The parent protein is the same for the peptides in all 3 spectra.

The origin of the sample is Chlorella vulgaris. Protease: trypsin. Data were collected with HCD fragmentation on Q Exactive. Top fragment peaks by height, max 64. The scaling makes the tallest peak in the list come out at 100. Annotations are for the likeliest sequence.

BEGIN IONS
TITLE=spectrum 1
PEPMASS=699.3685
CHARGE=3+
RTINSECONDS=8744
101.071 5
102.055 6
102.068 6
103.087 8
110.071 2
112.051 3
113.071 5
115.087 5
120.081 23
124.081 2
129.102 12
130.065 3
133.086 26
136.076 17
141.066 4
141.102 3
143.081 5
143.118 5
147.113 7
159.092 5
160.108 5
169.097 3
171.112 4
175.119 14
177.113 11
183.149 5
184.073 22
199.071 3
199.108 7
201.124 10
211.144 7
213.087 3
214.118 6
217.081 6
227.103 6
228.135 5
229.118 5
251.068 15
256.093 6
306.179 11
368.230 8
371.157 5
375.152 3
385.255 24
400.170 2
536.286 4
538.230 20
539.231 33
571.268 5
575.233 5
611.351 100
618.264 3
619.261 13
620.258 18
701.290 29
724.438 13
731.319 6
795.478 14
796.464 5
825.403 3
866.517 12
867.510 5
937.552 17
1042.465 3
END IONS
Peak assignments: 175.119: y1 +R, 385.255: y3 +PL, 611.351: y5 +PE, 306.179: y5(2+), 724.438: y6 +I, 795.478: y7 +A, 866.517: y8 +A, 937.552: y9 +A, 375.152: b4, 575.233: b6 +EA, 731.319: b8 +GV, 368.230: y3-NH3, 141.066: b2-H2O, 256.093: b3-H2O, 1042.465: b11-H2O, 214.118: AAA internal, 228.135: AGV internal, 102.055: imm(E)
Possible identities:
1. GTDTEAGVLDTVAAAIPEPLR | 99%

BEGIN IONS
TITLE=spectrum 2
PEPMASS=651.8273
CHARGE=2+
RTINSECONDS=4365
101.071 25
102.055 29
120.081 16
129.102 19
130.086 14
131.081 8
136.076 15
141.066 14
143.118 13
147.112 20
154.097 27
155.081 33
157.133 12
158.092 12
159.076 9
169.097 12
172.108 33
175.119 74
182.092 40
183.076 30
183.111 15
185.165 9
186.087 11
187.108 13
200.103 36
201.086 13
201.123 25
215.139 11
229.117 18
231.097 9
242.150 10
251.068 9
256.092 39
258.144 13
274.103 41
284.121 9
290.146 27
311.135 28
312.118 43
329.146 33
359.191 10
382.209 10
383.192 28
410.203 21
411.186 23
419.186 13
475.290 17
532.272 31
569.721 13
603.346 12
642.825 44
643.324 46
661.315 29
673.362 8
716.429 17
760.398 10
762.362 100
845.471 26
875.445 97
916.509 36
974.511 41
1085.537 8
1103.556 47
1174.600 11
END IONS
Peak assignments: 175.119: y1 +R, 290.146: y2 +D, 419.186: y3 +E, 532.272: y4 +I, 661.315: y5 +E, 762.362: y6 +T, 875.445: y7 +L, 974.511: y8 +V, 1103.556: y9 +E, 1174.600: y10 +A, 200.103: b2 +QA, 329.146: b3 +E, 158.092: y1-NH3, 1085.537: y9-H2O, 182.092: b2-H2O, 183.076: b2-NH3, 311.135: b3-H2O, 312.118: b3-NH3, 410.203: b4-H2O, 411.186: b4-NH3, 101.071: a1, 172.108: a2, 642.825: parent-H2O(2+), 201.086: AE internal, 201.123: EV-CO internal, 215.139: LT internal, 229.117: EV internal, 231.097: TE internal, 102.055: imm(E), 643.324: parent-H2O(2+) isotope
Possible identities:
1. QAEVLTEIEDR | 99%
Probable co-eluting peptide: ASDLAELQSLQK [z=2] - 147.112: y1, 159.076: b2, 274.103: b3, 475.290: y4, 603.346: y5, 716.429: y6, 845.471: y7, 916.509: y8

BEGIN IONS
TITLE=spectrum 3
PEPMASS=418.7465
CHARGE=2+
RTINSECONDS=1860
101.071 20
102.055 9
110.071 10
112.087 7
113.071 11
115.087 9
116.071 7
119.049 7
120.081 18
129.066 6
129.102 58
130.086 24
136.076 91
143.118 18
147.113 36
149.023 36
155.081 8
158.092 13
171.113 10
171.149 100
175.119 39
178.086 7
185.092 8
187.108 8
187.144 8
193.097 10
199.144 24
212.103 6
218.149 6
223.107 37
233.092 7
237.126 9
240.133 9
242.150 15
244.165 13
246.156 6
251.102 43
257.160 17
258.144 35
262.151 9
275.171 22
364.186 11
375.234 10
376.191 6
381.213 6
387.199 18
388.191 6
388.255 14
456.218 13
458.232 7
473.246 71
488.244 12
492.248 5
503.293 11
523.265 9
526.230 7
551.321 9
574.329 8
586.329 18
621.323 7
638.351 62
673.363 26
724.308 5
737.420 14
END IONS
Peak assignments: 147.113: y1 +K, 275.171: y2 +Q, 388.255: y3 +L, 551.321: y4 +Y, 638.351: y5 +S, 737.420: y6 +V, 199.144: b2 +VV, 129.102: y1-H2O, 130.086: y1-NH3, 257.160: y2-H2O, 258.144: y2-NH3, 621.323: y5-NH3, 171.149: a2, 492.248: SYLQ internal, 101.071: imm(Q), 136.076: imm(Y)
Possible identities:
1. VVSYLQK | 99%
Probable co-eluting peptide: YSLPNSR [z=2] - 175.119: y1, 251.102: b2, 262.151: y2, 364.186: b3, 376.191: y3, 473.246: y4, 586.329: y5, 673.363: y6

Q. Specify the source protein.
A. Uncharacterized protein (D9Q98_010144, A0A9D4YWD8).

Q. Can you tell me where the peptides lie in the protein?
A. QAEVLTEIEDR (101-111), VVSYLQK (112-118), GTDTEAGVLDTVAAAIPEPLR (119-139).

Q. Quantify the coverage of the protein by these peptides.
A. They cover 13% of the protein, 39 of its 310 residues.